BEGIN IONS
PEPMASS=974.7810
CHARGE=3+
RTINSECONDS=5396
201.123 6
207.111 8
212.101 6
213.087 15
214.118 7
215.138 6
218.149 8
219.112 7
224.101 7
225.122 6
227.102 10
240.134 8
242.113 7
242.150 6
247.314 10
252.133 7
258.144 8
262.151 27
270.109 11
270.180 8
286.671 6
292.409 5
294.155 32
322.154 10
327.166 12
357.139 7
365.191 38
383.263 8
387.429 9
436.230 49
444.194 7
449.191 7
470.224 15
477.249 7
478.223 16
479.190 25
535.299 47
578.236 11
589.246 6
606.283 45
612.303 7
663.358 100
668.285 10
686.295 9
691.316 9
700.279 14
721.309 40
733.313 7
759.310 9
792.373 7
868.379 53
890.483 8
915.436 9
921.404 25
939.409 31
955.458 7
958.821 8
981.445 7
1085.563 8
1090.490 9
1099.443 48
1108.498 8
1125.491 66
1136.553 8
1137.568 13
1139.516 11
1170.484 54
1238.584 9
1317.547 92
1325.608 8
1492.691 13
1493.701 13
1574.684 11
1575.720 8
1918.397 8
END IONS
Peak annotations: {"y(2) +SR": 262.151, "y(4) +SE": 478.223, "y(5) +Q": 606.283, "y(6) +D": 721.309, "y(7) +F": 868.379, "y(8) +A": 939.409, "y(9) +C(cam)": 1099.443, "y(10) +A": 1170.484, "y(11) +F": 1317.547, "y(14) +SGI": 1574.684, "b(2) +(cam)-VH": 294.155, "b(3) +A": 365.191, "b(4) +A": 436.230, "b(5) +V": 535.299, "b(6) +Q": 663.358, "b(15)": 1492.691, "y(8)-H2O": 921.404, "internal SL": 201.123, "internal FA": 219.112, "internal PGS-H2O": 224.101, "internal GSL-H2O": 240.134, "internal PGS": 242.113, "internal AAV": 242.150, "internal GSL": 258.144, "internal PGSLD": 470.224, "b(15) M+1": 1493.701}
Putative peptide: (cam)-VHAAVQPGSLDSESGIFAC(cam)AFDQSESR - 0.70

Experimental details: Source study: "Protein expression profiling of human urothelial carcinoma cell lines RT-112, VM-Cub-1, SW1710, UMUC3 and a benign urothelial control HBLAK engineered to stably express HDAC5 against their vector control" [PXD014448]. Source species: Homo sapiens. Conditions of this sample: strain: UM-UC-3; material: cultured cells; genotype: HDAC5 overexpression (lentiviral); health: urothelial carcinoma; medium: DMEM GlutaMAX with 10% fetal calf serum. Enzyme used for proteolysis: trypsin. Spectra were recorded on Q Exactive using HCD fragmentation.